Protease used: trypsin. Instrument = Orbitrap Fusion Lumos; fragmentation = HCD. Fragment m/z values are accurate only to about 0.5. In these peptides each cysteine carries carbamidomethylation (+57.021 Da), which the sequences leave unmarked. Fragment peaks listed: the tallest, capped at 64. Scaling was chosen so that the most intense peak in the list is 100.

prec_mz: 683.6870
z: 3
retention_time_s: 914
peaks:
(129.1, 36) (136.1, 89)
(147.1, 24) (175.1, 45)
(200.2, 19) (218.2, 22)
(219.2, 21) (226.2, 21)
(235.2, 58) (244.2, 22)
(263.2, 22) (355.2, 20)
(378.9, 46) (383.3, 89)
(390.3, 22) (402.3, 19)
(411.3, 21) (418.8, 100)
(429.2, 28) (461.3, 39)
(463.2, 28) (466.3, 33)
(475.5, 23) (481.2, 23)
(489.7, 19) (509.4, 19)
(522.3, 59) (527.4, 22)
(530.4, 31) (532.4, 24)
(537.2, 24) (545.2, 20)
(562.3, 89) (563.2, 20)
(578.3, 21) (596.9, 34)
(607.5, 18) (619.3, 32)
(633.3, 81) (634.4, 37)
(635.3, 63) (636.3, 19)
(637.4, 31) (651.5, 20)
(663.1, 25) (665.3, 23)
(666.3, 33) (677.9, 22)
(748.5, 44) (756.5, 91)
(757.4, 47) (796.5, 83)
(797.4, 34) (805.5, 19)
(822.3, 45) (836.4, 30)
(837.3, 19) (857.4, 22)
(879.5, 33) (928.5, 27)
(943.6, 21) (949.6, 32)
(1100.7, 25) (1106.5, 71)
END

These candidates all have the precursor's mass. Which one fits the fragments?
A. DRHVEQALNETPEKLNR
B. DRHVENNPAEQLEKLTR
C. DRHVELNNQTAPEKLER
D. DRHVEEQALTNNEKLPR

DRHVEQALNETPEKLNR, choice A. Tally of matched b and y ions: 18 for A, 3 for B, 7 for C and 7 for D.

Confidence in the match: almost certain
Matched peaks: y_1 at 175.1, y_3 at 402.3, y_4 at 530.4, y_6 at 756.5, y_6++ at 378.9, y_7 at 857.4, y_9 at 1100.7, y_10++ at 607.5, b_5 at 637.4, b_6++ at 383.3, b_7 at 836.4, b_7++ at 418.8, b_8 at 949.6, b_8++ at 475.5, b_9++ at 532.4, b_10++ at 596.9, b_5-H2O at 619.3, a_2 at 244.2, y_11+++ or y_7++ at 429.2, parent-H2O+++ at 677.9, y_6 isotope at 757.4, b_7 isotope at 837.3